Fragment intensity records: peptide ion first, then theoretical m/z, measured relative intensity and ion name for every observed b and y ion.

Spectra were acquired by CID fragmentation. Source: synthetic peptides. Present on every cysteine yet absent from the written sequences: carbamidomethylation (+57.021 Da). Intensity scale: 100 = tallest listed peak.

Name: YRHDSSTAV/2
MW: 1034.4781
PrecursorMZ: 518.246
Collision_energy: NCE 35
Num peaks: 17
189.1234 4 y2+
320.1717 11 b2+
330.1484 2 b5++
373.6645 2 b6++
377.2031 2 y4+
424.1883 12 b7++
436.7147 7 y8++
457.2306 9 b3+
459.7068 100 b8++
464.2351 8 y5+
572.2576 12 b4+
579.2620 5 y6+
659.2896 5 b5+
716.3210 10 y7+
746.3217 1 b6+
847.3693 4 b7+
918.4064 4 b8+

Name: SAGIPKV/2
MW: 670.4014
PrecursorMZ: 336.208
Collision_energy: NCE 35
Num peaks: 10
118.0863 3 y1+
159.0764 37 b2+
216.0979 3 b3+
246.1812 1 y2+
292.6920 2 y6++
329.1819 31 b4+
343.2340 36 y3+
456.3181 3 y4+
513.3395 100 y5+
554.3297 3 b6+

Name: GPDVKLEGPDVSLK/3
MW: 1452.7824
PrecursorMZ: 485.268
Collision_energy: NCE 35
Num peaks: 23
155.0815 4 b2+
270.1085 6 b3+
329.6921 10 y6++
347.2289 4 y3+
358.2029 12 y7++
369.1768 4 b4+
370.2029 3 b7++
398.7136 2 b8++
446.2973 6 y4+
447.2400 3 b9++
479.2662 2 y9++
504.7535 4 b10++
543.3137 10 y10++
561.3243 5 y5+
592.8479 15 y11++
610.3559 2 b6+
650.3614 100 y12++
658.3770 7 y6+
715.3985 11 y7+
739.3985 6 b7+
796.4199 5 b8+
844.4411 2 y8+
957.5251 2 y9+

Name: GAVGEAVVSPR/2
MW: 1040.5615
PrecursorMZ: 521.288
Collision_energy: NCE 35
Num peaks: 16
175.1190 2 y1+
228.1343 5 b3+
272.1717 28 y2+
285.1557 2 b4+
359.2037 100 y3+
414.1983 10 b5+
457.2587 26 y9++
458.2722 50 y4+
485.2354 17 b6+
557.3406 25 y5+
584.3038 36 b7+
628.3777 23 y6+
683.3723 91 b8+
757.4203 8 y7+
770.4043 34 b9+
814.4418 27 y8+

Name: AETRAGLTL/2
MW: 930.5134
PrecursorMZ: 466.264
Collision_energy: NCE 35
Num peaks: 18
132.1019 2 y1+
201.0870 19 b2+
233.1496 52 y2+
302.1347 3 b3+
346.2336 4 y3+
350.1928 2 b7++
366.2242 2 y7++
400.7167 100 b8++
403.2551 3 y4+
430.7455 3 y8++
458.2358 95 b4+
474.2922 6 y5+
529.2729 8 b5+
586.2944 8 b6+
630.3933 6 y6+
699.3784 78 b7+
731.4410 53 y7+
800.4261 50 b8+

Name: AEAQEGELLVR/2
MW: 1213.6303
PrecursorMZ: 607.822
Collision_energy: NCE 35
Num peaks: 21
175.1190 7 y1+
201.0870 17 b2+
272.1241 12 b3+
274.1874 31 y2+
387.2714 39 y3+
400.1827 14 b4+
472.2640 14 y8++
500.3555 34 y4+
507.7826 90 y9++
529.2253 43 b5+
572.3038 8 y10++
586.2467 8 b6+
629.3981 13 y5+
686.4196 100 y6+
715.2893 16 b7+
815.4622 81 y7+
828.3734 20 b8+
941.4575 37 b9+
943.5208 28 y8+
1014.5579 39 y9+
1040.5259 33 b10+

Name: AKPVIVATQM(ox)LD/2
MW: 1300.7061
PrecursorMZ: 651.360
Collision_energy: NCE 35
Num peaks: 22
200.1394 13 b2+
247.1288 30 y2+
304.7101 1 b6++
340.2287 1 b7++
394.1642 12 y3+
396.2605 11 b4+
454.7818 1 b9++
509.3446 53 b5+
522.2228 13 y4+
528.2995 21 b10++
584.8416 68 b11++
608.4130 97 b6+
615.8417 5 y11++
623.2705 64 y5+
679.4501 30 b7+
694.3076 75 y6+
780.4978 24 b8+
793.3760 76 y7+
906.4601 26 y8+
908.5564 21 b9+
1055.5918 100 b10+
1102.5813 87 y10+

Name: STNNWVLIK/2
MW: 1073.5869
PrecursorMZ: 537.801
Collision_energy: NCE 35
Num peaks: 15
189.0870 21 b2+
260.1969 27 y2+
303.1299 3 b3+
373.2809 61 y3+
417.1729 12 b4+
443.7609 45 y7++
472.3493 41 y4+
494.2847 18 y8++
603.2521 14 b5+
658.4286 32 y5+
702.3206 17 b6+
772.4716 32 y6+
815.4046 12 b7+
886.5145 100 y7+
928.4887 35 b8+

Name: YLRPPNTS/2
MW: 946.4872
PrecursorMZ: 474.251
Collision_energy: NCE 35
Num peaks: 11
207.0975 7 y2+
277.1547 22 b2+
371.2057 3 b6++
418.1932 19 y4+
421.7296 100 b7++
433.2558 55 b3+
515.2460 49 y5+
671.3471 61 y6+
741.4042 18 b6+
784.4312 3 y7+
842.4519 5 b7+

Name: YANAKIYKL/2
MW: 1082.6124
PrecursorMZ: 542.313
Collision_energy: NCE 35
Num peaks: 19
235.1077 46 b2+
260.1969 29 y2+
332.7232 2 y5++
349.1506 24 b3+
368.2418 8 y6++
420.1878 22 b4+
423.2602 26 y3+
425.2633 71 y7++
460.7818 47 y8++
476.7662 83 b8++
536.3442 2 y4+
548.2827 7 b5+
661.3668 42 b6+
664.4392 33 y5+
735.4763 30 y6+
824.4301 100 b7+
849.5193 74 y7+
920.5564 10 y8+
952.5251 11 b8+

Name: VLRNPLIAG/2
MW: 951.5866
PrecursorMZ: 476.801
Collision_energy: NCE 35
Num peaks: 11
147.0764 6 y2+
260.1605 6 y3+
347.2239 8 b6++
369.2609 4 b3+
403.7660 61 b7++
427.2664 2 y8++
439.2845 100 b8++
470.2973 5 y5+
693.4406 19 b6+
740.4413 3 y7+
806.5247 31 b7+

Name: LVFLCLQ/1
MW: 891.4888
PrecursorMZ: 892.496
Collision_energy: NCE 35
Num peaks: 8
360.2282 6 b3+
420.1911 12 y3+
473.3122 12 b4+
533.2752 11 y4+
633.3429 37 b5+
680.3436 26 y5+
746.4269 100 b6+
779.4120 7 y6+